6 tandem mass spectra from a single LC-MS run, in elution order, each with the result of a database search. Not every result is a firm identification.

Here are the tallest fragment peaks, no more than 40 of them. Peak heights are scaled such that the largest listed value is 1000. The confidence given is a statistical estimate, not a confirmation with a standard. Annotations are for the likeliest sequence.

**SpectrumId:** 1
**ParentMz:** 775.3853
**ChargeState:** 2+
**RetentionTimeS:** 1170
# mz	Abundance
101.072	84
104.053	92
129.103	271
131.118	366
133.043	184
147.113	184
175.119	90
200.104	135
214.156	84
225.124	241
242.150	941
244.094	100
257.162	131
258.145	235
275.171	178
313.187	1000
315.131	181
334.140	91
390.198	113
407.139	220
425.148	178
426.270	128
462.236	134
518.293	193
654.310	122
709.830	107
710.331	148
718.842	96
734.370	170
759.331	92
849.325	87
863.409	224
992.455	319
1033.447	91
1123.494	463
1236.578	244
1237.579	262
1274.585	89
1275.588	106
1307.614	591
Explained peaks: 147.113 is y1 +K, 275.171 is y2 +Q, 390.198 is y3 +D, 518.293 is y4 +K, 734.370 is y6 +SE, 863.409 is y7 +E, 992.455 is y8 +E, 1123.494 is y9 +M, 1236.578 is y10 +L, 1307.614 is y11 +A, 654.310 is y11++, 242.150 is b2 +IQ, 313.187 is b3 +A, 426.270 is b4 +L, 1274.585 is b11, 129.103 is y1-H2O, 257.162 is y2-H2O, 258.145 is y2-NH3, 709.830 is y12-NH3++, 225.124 is b2-NH3, 214.156 is a2, 200.104 is int QA, 244.094 is int DQ, 101.072 is immonium Q, 104.053 is immonium M, 710.331 is y12-NH3++ isotope, 1237.579 is y10 isotope, 1275.588 is b11 isotope
Possible identities:
1. IQALMEESEKDQK selected as M+1 (99%)
Molecular formula: C64H109N17O25S
Order not fixed by the main ion series: I1-Q2, S8-E9

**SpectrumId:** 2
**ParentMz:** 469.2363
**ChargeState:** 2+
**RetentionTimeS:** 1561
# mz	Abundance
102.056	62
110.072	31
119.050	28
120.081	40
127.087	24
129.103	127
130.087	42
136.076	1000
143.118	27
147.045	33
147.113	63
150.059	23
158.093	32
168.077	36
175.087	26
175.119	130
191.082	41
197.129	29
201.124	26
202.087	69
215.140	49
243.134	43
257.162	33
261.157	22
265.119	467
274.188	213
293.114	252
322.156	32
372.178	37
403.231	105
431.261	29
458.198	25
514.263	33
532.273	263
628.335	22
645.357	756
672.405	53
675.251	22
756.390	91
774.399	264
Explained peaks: 175.119 is y1 +R, 274.188 is y2 +V, 403.231 is y3 +E, 532.273 is y4 +E, 645.357 is y5 +I, 774.399 is y6 +E, 293.114 is b2 +YE, 158.093 is y1-NH3, 257.162 is y2-NH3, 514.263 is y4-H2O, 628.335 is y5-NH3, 756.390 is y6-H2O, 265.119 is a2, 215.140 is int EI-CO, 243.134 is int EI, 372.178 is int EIE, 102.056 is immonium E, 136.076 is immonium Y
Possible identities:
1. YEIEEVR (99%)
Molecular formula: C41H64N10O15
Order not fixed by the main ion series: none

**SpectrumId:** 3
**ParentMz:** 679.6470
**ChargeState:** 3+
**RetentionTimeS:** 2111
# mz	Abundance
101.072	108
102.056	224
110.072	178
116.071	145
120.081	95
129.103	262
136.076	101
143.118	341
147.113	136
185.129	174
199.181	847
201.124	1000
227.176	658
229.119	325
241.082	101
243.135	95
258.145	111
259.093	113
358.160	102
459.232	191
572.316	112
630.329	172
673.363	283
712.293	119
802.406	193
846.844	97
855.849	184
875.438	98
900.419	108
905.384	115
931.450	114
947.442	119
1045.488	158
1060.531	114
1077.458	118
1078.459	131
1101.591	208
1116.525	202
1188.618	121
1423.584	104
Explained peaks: 116.071 is y1 +P, 1078.459 is y9, 1423.584 is y12 +SEE, 712.293 is y12++, 855.849 is y15++ +GTE, 905.384 is y16++ +V, 227.176 is b2 +LL, 1045.488 is b10, 846.844 is y15-H2O++, 199.181 is a2, 102.056 is immonium E, 110.072 is immonium H
Possible identities:
1. LLVGTESEESQ(deam)DLHEDHP selected as M+1 (55%)
2. LLVGTESEESQDLHEDHP selected as M+2 (5%)
3. anything else (40%)

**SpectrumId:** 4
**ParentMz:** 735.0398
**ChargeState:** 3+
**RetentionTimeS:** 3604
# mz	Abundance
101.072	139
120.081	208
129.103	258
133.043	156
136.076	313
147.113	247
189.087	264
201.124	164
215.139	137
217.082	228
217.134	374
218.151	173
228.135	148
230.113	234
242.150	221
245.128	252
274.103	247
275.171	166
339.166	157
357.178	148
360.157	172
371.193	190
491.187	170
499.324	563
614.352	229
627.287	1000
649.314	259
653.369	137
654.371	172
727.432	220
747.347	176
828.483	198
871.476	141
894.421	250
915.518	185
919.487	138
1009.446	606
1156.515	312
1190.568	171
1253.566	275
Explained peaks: 147.113 is y1 +K, 218.151 is y2 +A, 499.324 is y5 +PAI, 614.352 is y6 +D, 727.432 is y7 +I, 828.483 is y8 +T, 915.518 is y9 +S, 1190.568 is y11 +DC(cam), 357.178 is b3 +EVQ, 129.103 is y1-H2O, 339.166 is b3-H2O, 201.124 is a2, 101.072 is immonium Q, 133.043 is immonium C(cam)
Possible identities:
1. EVQENSLLVDC(cam)STIDPAIAK selected as M+1 (90%)
Molecular formula: C93H156N24O35S
Order not fixed by the main ion series: E1-Q3, E4-V9, D10-C11, P16-I18

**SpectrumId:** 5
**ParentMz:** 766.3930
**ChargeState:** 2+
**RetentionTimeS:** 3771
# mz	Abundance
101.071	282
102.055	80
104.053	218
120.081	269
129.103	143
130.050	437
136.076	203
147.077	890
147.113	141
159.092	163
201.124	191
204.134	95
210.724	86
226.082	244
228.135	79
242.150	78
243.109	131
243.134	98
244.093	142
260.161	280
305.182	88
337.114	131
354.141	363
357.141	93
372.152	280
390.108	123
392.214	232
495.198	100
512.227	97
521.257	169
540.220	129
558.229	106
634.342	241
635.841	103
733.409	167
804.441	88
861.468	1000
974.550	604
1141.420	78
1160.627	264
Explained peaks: 147.113 is y1 +K, 204.134 is y2 +G, 305.182 is y3 +T, 392.214 is y4 +S, 521.257 is y5 +E, 634.342 is y6 +L, 733.409 is y7 +V, 804.441 is y8 +A, 861.468 is y9 +G, 974.550 is y10 +L, 1160.627 is y11 +W, 244.093 is b2 +Q(deam)N, 372.152 is b3 +Q, 558.229 is b4 +W, 129.103 is y1-H2O, 635.841 is y12-H2O++, 226.082 is b2-H2O, 354.141 is b3-H2O, 540.220 is b4-H2O, 102.055 is a1, 228.135 is int GAV, 242.150 is int LGA, 243.109 is int NQ, 243.134 is int LE, 101.071 is immonium Q, 159.092 is immonium W
Possible identities:
1. Q(deam)NQWLGAVLESTGK (90%)
2. QN(deam)QWLGAVLESTGK (5%)
Molecular formula: C67H106N18O23
Order not fixed by the main ion series: Q1-N2

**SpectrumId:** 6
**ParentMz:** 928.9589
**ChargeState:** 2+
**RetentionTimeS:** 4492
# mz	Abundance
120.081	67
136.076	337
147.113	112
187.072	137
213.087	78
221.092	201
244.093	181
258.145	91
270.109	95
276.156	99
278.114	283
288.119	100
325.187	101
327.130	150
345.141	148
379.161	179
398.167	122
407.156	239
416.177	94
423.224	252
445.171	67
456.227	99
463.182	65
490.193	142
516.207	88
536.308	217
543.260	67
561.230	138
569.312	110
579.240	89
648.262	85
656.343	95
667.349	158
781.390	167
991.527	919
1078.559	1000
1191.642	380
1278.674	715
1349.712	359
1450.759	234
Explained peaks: 147.113 is y1 +K, 276.156 is y2 +E, 423.224 is y3 +F, 536.308 is y4 +L, 667.349 is y5 +M, 781.390 is y6 +N, 991.527 is y8 +PL, 1078.559 is y9 +S, 1191.642 is y10 +L, 1278.674 is y11 +S, 1349.712 is y12 +A, 1450.759 is y13 +T, 221.092 is b2 +YG, 278.114 is b3 +G, 407.156 is b4 +E, 579.240 is b6 +TA, 258.145 is y2-H2O, 490.193 is b5-H2O, 561.230 is b6-H2O, 648.262 is b7-H2O, 379.161 is a4, 187.072 is int GE, 244.093 is int GGE, 270.109 is int GET-H2O, 288.119 is int GET, 325.187 is int PLN, 345.141 is int GGET, 456.227 is int PLNM, 569.312 is int PLNML, 120.081 is immonium F, 136.076 is immonium Y
Possible identities:
1. YGGETASLSPLNMLFEK (99%)
Molecular formula: C83H129N19O27S
Order not fixed by the main ion series: Y1-G2, P10-L11

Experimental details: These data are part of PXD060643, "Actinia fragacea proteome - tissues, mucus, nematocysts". The sample is from Actinia fragacea. SDT lysis with sonication (tissues homogenised), FASP with trypsin digestion, C18 desalting; nano-LC-MS/MS on PepMap C18 column, Q Exactive HF, positive mode, data-dependent top-15 acquisition. Sample conditions: extract: SDT buffer protein extract, trypsin digest. The digesting enzyme was trypsin. Data were collected with HCD fragmentation on Q Exactive HF.